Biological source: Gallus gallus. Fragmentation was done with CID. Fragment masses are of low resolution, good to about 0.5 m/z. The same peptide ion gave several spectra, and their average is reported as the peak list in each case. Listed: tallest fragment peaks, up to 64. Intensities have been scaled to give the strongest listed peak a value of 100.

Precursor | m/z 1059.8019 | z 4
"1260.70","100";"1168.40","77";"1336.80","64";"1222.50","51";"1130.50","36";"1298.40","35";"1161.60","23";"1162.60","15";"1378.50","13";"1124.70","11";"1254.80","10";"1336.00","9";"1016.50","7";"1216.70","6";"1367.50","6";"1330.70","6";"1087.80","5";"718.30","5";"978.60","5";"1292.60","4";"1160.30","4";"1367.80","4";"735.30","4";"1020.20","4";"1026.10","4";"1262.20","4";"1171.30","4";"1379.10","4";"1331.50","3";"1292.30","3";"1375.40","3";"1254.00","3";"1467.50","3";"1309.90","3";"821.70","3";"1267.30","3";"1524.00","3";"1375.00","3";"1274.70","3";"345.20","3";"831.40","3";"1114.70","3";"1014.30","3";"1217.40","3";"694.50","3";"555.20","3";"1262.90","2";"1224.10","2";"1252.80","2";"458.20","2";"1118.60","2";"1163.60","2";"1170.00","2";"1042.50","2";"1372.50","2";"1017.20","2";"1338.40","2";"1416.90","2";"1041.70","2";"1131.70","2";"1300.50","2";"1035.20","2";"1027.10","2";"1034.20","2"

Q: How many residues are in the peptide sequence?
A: Its length is 38 residues.

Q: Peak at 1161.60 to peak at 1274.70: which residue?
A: Gap 113.10: leucine or isoleucine (L/I), residue mass 113.08.

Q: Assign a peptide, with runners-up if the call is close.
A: NDDLNYIQTLLTVSLTLHLLQADEHTLPIAADLMTSSR, almost certain, 99%

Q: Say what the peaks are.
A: 694.50 -> y6, 1161.60 -> y11, 1274.70 -> y12, 1035.20 -> y19++, 1160.30 -> y21++, 1267.30 -> y23++, 1367.50 -> y25++, 1416.90 -> y26++, 1467.50 -> y27++, 1524.00 -> y28++, 1130.50 -> y31+++, 1168.40 -> y32+++, 1222.50 -> y33+++, 1260.70 -> y34+++, 1336.80 -> y36+++, 345.20 -> b3, 458.20 -> b4, 735.30 -> b6, 1298.40 -> b23++, 555.20 -> b5-NH3, 718.30 -> b6-NH3, 831.40 -> b7-NH3, 1124.70 -> y31-H2O+++ or y31-NH3+++, 1254.80 -> y34-NH3+++ or y34-H2O+++, 1162.60 -> y11 iso1

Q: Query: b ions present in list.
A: b3, b4, b6 and b23.